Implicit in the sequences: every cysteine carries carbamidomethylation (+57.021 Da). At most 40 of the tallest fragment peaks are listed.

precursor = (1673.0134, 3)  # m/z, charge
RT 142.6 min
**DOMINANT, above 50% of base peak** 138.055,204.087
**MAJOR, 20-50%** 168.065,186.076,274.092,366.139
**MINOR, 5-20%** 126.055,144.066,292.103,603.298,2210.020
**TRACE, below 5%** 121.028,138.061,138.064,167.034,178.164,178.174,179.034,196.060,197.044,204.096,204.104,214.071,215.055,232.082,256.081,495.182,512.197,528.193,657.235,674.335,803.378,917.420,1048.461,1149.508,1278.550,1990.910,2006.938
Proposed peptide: AVISMLNETMNEAPEETK with an N-glycan of about 3010 Da, composition not settled
P(correct): 90%
Lower-ranked matches: nothing close
Precursor neutral mass: 5016.018 Da
Explained peaks: 138.055: HexNAc fragment oxonium; 144.066: HexNAc fragment oxonium; 168.065: HexNAc-2H2O oxonium; 186.076: HexNAc-H2O oxonium; 204.087: HexNAc oxonium; 366.139: HexHexNAc oxonium; 512.197: HexHexNAcFuc oxonium; 528.193: Hex2HexNAc oxonium; 603.298: y5; 674.335: y6; 803.378: y7; 917.420: y8; 1048.461: y9; 1149.508: y10; 1278.550: y11; 2006.938: Y0; 2210.020: Y1

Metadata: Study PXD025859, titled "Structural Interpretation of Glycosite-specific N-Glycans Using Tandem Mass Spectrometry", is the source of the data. The study develops StrucGP, an algorithm for interpreting site-specific N-glycan structures on intact glycopeptides from tandem mass spectra. Intact glycopeptides from mouse brain, Drosophila cells and a mixture of four standard glycoproteins were analysed, using different combinations of desalting and enrichment columns and exoglycosidase digestions (sialidase, fucosidase, hexosaminidase, galactosidase) to validate the structure assignments. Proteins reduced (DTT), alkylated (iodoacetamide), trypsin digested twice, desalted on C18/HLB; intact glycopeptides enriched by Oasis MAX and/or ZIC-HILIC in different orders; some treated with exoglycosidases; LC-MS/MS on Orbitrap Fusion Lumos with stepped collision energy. Sample conditions: organism: Mus musculus; material: brain; treatment: untreated; extract: C18 desalting, MAX then HILIC glycopeptide enrichment. Digest: trypsin. Instrument = Orbitrap Fusion Lumos; fragmentation = HCD.